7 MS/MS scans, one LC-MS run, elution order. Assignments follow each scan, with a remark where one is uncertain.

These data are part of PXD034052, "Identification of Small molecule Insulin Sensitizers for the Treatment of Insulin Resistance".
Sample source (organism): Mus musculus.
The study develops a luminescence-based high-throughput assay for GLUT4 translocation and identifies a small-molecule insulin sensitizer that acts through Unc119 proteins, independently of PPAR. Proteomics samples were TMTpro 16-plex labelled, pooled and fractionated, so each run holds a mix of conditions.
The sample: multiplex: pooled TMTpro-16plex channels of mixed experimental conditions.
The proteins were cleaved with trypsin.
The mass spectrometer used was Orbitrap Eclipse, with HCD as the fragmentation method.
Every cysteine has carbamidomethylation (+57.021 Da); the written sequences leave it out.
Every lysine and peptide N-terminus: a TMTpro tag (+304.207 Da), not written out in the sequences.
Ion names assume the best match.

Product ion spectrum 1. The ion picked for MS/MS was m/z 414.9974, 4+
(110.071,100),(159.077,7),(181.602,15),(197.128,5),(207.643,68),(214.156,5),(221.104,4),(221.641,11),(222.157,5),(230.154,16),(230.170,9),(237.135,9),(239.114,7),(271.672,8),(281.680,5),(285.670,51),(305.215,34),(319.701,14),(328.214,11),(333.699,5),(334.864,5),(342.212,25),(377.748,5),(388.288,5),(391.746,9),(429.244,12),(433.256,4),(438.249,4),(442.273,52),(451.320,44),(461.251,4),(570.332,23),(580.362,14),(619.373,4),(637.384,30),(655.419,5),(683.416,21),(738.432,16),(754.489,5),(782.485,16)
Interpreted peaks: 451.32 -> y1 +K, 580.36 -> y2 +E, 637.38 -> y3 +G, 738.43 -> y4 +T, 438.25 -> y5++ +H, 442.27 -> b1 +H, 221.64 -> b1++, 570.33 -> b2 +Q, 285.67 -> b2++, 683.42 -> b3 +L, 342.21 -> b3++, 782.49 -> b4 +V, 391.75 -> b4++, 281.68 -> y2-H2O++, 619.37 -> y3-H2O, 429.24 -> y5-H2O++, 333.70 -> b3-NH3++, 655.42 -> a3, 754.49 -> a4, 159.08 -> int TG, 221.10 -> int HT-H2O, 237.14 -> int VH, 239.11 -> int HT, 110.07 -> H immonium, 305.22 -> tag ion
Peptide candidates: {"HQLVHTGEK": 0.90, "HQIVHTGEK": 0.05}
These differ only by I and L, which have the same mass.

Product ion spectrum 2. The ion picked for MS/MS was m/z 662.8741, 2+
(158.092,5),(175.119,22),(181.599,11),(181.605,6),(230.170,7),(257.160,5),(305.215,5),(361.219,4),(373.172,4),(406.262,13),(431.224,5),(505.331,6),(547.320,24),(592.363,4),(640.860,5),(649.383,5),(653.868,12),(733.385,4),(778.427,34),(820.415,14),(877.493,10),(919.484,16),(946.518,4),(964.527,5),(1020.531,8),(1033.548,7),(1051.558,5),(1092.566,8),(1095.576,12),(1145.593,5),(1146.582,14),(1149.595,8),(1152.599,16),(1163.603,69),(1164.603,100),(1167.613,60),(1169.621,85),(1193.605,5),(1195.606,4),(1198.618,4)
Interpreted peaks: 175.12 -> y1 +R, 361.22 -> y3 +SV, 547.32 -> y5 +VS, 733.39 -> y7 +GE, 820.42 -> y8 +S, 919.48 -> y9 +V, 406.26 -> b1 +T, 505.33 -> b2 +V, 592.36 -> b3 +S, 649.38 -> b4 +G, 778.43 -> b5 +E, 877.49 -> b6 +V, 964.53 -> b7 +S, 1051.56 -> b8 +S, 158.09 -> y1-NH3, 257.16 -> y2-NH3, 431.22 -> y4-NH3, 946.52 -> b7-H2O, 1033.55 -> b8-H2O, 653.87 -> prec-H2O++, 373.17 -> int VSGE, 305.22 -> tag ion
Peptide candidates: {"TVSGEVSSVR": 0.99}
Protein match: Serine/threonine-protein phosphatase 4 regulatory subunit 2 (Ppp4r2, Q0VGB7)
Residues: 263-272

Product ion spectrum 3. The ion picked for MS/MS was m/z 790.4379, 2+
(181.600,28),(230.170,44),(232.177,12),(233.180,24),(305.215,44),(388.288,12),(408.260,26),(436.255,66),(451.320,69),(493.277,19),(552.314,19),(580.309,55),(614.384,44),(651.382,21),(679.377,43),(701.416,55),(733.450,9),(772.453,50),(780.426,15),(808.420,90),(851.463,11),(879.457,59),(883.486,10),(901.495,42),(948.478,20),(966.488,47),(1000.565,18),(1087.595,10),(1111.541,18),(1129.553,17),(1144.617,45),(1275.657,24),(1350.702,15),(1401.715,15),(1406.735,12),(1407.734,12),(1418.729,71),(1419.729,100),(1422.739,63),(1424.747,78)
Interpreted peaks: 451.32 -> y1 +K, 614.38 -> y2 +Y, 701.42 -> y3 +S, 772.45 -> y4 +A, 901.50 -> y5 +E, 1000.57 -> y6 +V, 1087.60 -> y7 +S, 1144.62 -> y8 +G, 436.26 -> b1 +M, 493.28 -> b2 +G, 580.31 -> b3 +S, 679.38 -> b4 +V, 808.42 -> b5 +E, 879.46 -> b6 +A, 966.49 -> b7 +S, 1129.55 -> b8 +Y, 883.49 -> y5-H2O, 948.48 -> b7-H2O, 1111.54 -> b8-H2O, 408.26 -> a1, 552.31 -> a3, 651.38 -> a4, 780.43 -> a5, 851.46 -> a6, 305.22 -> tag ion
Peptide candidates: {"MGSVEASYK": 0.99}
Protein match: Isoform M1 of Pyruvate kinase PKM (Pkm, P52480-2)
Residues: 414-422

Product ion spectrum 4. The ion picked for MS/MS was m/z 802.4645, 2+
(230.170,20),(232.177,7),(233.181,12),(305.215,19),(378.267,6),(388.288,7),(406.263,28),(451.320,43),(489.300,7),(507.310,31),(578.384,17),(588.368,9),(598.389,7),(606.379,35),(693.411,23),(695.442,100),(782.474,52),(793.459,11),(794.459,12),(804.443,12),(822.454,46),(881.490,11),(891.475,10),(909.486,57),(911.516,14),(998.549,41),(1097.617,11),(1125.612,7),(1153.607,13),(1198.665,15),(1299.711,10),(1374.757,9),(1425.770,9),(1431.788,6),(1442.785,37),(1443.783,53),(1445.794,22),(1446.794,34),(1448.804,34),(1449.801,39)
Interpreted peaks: 451.32 -> y1 +K, 598.39 -> y2 +F, 695.44 -> y3 +P, 782.47 -> y4 +S, 911.52 -> y5 +E, 998.55 -> y6 +S, 1097.62 -> y7 +V, 1198.67 -> y8 +T, 406.26 -> b1 +T, 507.31 -> b2 +T, 606.38 -> b3 +V, 693.41 -> b4 +S, 822.45 -> b5 +E, 909.49 -> b6 +S, 1153.61 -> b8 +PF, 489.30 -> b2-H2O, 588.37 -> b3-H2O, 804.44 -> b5-H2O, 891.48 -> b6-H2O, 378.27 -> a1, 578.38 -> a3, 794.46 -> a5, 881.49 -> a6, 1125.61 -> a8, 793.46 -> prec-H2O++, 305.22 -> tag ion
Peptide candidates: {"TTVSESPFK": 0.99}
Protein match: Inorganic pyrophosphatase (Ppa1, Q9D819)
Residues: 245-253

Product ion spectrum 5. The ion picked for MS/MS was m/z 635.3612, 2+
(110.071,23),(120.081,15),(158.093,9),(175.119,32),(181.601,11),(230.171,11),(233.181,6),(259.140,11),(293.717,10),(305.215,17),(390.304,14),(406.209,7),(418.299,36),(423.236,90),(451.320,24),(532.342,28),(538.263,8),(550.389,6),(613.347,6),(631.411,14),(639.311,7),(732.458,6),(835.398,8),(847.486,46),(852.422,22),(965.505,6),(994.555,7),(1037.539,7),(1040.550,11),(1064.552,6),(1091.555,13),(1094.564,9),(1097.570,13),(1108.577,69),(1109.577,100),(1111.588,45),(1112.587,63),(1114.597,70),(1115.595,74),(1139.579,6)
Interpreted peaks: 175.12 -> y1 +R, 423.24 -> y3 +FT, 538.26 -> y4 +D, 639.31 -> y5 +T, 852.42 -> y7 +NV, 418.30 -> b1 +I, 532.34 -> b2 +N, 631.41 -> b3 +V, 732.46 -> b4 +T, 847.49 -> b5 +D, 994.56 -> b6 +F, 158.09 -> y1-NH3, 259.14 -> y2-NH3, 406.21 -> y3-NH3, 835.40 -> y7-NH3, 390.30 -> a1, 120.08 -> F immonium, 305.22 -> tag ion
Peptide candidates: {"INVTDFTR": 0.99}

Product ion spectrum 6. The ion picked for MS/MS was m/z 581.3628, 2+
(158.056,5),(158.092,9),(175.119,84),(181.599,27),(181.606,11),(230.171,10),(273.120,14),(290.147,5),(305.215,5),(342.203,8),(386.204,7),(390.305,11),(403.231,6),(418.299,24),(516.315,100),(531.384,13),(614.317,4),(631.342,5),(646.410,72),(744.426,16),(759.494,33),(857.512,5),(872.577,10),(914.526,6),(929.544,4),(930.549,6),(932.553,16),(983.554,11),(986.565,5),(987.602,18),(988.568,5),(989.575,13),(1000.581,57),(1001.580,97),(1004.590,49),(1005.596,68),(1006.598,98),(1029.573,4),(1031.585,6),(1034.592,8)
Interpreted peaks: 175.12 -> y1 +R, 290.15 -> y2 +D, 403.23 -> y3 +I, 516.32 -> y4 +L, 631.34 -> y5 +D, 744.43 -> y6 +I, 418.30 -> b1 +I, 531.38 -> b2 +I, 646.41 -> b3 +D, 759.49 -> b4 +L, 872.58 -> b5 +I, 987.60 -> b6 +D, 158.09 -> y1-NH3, 273.12 -> y2-NH3, 386.20 -> y3-NH3, 614.32 -> y5-NH3, 390.31 -> a1, 342.20 -> int IDL, 305.22 -> tag ion
Peptide candidates: {"IIDLIDR": 0.50, "LLDLIDR": 0.50}
These differ only by I and L, which have the same mass.

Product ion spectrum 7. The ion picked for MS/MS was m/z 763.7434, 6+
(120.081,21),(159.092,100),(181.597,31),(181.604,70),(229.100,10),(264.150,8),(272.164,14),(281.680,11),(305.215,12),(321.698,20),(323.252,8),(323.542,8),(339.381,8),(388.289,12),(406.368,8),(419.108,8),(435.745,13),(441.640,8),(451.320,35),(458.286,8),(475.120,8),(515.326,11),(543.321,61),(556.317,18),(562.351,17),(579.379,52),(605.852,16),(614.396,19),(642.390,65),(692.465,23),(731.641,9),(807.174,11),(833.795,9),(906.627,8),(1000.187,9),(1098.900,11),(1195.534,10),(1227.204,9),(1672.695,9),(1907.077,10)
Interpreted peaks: 451.32 -> y1 +K, 579.38 -> y2 +Q, 692.47 -> y3 +I, 543.32 -> b2 +TH, 272.16 -> b2++, 642.39 -> b3 +V, 321.70 -> b3++, 435.75 -> b5++ +PM, 556.32 -> b7++ +LQ, 605.85 -> b8++ +V, 562.35 -> y2-NH3, 281.68 -> y2-NH3++, 515.33 -> a2, 614.40 -> a3, 229.10 -> int PM, 159.09 -> W immonium, 305.22 -> tag ion
Peptide candidates: {"THVPMLQVWTADKPHPQEEYLDCLWAQIQK via the M+3 peak": 0.80}